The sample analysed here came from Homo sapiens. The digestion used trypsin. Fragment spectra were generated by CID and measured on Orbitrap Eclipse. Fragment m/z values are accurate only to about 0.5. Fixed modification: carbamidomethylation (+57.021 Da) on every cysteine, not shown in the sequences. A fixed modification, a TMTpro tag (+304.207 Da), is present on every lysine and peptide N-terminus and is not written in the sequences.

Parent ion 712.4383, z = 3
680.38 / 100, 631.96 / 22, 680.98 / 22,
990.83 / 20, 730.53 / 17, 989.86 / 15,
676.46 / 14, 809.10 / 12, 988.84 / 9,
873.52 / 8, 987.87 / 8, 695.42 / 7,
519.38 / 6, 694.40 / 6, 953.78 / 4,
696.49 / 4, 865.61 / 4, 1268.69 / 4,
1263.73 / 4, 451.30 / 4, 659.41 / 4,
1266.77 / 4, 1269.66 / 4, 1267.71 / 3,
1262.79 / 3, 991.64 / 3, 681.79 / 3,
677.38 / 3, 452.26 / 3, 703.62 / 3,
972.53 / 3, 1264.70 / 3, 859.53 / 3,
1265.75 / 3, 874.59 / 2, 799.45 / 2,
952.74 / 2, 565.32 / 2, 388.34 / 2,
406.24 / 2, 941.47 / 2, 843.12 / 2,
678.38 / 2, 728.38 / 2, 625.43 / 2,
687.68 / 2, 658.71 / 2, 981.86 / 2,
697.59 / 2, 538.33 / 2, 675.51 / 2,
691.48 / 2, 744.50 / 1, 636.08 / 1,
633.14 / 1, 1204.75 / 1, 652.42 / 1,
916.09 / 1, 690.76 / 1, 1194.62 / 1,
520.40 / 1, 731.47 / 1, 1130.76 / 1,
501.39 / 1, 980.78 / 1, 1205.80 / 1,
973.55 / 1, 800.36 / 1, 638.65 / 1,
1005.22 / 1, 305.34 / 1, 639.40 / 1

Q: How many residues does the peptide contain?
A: A total of 11 residues.

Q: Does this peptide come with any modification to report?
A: Modifications to report: none.

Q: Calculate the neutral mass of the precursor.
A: The neutral mass is 2134.293 Da, from (m/z − 1.00728) × 3.

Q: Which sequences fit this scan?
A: TLPQEPGKPQK
Est. probability: 0.99

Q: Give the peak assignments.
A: [(451.30, "y1 +K"), (676.46, "y3 +PQ"), (1262.79, "y6 +PGK"), (631.96, "y6++"), (809.10, "y9++ +PQE"), (865.61, "y10++ +L"), (406.24, "b1 +T"), (519.38, "b2 +L"), (873.52, "b5 +PQE"), (730.53, "b8++ +PGK"), (843.12, "b10++ +PQ"), (659.41, "y3-NH3"), (520.40, "b2 isotope"), (677.38, "y3 isotope"), (874.59, "b5 isotope")]

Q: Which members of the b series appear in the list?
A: b1, b2, b5, b8 and b10.

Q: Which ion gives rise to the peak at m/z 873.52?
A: Peak at m/z 873.52, assigned b5: the first 5 residues (TLPQE), charge 1+.